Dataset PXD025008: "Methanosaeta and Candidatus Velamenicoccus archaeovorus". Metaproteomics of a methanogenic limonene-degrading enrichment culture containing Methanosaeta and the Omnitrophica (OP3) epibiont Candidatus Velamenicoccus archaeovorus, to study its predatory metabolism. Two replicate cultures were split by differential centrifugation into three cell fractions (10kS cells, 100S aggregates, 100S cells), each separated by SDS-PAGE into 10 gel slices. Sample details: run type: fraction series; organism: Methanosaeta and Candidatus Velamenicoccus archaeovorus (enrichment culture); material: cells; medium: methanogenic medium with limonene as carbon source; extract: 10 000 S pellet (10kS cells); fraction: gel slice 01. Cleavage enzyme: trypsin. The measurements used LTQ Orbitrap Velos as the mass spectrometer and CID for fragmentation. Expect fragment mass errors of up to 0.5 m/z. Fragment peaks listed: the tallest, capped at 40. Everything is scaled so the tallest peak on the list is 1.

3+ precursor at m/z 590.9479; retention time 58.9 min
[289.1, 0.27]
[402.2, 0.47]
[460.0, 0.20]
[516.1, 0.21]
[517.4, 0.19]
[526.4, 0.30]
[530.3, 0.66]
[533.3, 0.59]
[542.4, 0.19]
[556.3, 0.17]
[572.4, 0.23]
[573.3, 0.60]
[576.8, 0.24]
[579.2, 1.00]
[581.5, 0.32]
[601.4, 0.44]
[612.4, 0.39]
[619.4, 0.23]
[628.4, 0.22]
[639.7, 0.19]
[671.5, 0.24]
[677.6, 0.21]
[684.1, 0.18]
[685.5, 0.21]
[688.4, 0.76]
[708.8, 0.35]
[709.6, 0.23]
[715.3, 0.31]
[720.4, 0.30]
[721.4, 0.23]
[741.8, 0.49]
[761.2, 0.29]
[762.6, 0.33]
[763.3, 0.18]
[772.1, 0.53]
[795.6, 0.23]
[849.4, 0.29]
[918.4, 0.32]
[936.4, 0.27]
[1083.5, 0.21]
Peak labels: y2 at 289.1, y3 at 402.2, y4 at 530.3, y5 at 601.4, y6 at 688.4, y9++ at 526.4, y11++ at 628.4, y14++ at 772.1, b5 at 516.1, b6 at 573.3, b7 at 720.4, b8 at 849.4, b9 at 936.4, b10 at 1083.5, b10++ at 542.4, b13++ at 685.5, b14++ at 741.8, y6-NH3 at 671.5, y11-H2O++ at 619.4, y12-H2O++ at 684.1, b9-H2O at 918.4, b9-H2O++ at 460.0, b10-H2O++ at 533.3, b11-H2O++ at 576.8, b12-H2O++ at 612.4, y14-NH3++ or y14-H2O++ at 763.3
First choice: LDASEGFESFSAQINR
Confidence in the match: 0.99
Modified residues: none; Molecular formula: C76H115N21O28; Calculated monoisotopic mass: 1769.8220 Da; Intensity explained: 68%; Bonds covered: 11 of 15; Precursor neutral mass: 1769.822 Da